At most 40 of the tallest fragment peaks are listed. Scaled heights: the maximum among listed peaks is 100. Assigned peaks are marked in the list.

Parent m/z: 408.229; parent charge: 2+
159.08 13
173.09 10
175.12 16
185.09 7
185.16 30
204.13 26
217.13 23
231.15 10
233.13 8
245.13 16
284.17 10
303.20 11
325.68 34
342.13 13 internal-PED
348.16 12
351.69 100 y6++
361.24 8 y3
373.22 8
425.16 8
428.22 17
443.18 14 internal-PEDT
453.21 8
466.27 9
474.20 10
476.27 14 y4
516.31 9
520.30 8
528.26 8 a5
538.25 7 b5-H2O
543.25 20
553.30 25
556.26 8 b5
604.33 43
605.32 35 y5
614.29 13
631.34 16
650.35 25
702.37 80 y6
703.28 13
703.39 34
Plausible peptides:
1) LPEDTIK (99%)
Modifications: none | Elemental formula: C36H62N8O13 | Monoisotopic mass: 814.4436 Da | Matched intensity: 37% | Bonds covered: 5 of 6 | Protein's organism: Aquifex aeolicus | Cleavage: one end was not made by the enzyme | Stretches of unproven order: I6-K7

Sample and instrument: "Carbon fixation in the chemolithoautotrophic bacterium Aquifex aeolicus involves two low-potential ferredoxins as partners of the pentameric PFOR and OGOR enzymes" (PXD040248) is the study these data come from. Taxon: Aquifex aeolicus. Digest: trypsin. Fragmentation: HCD; instrument: Q Exactive.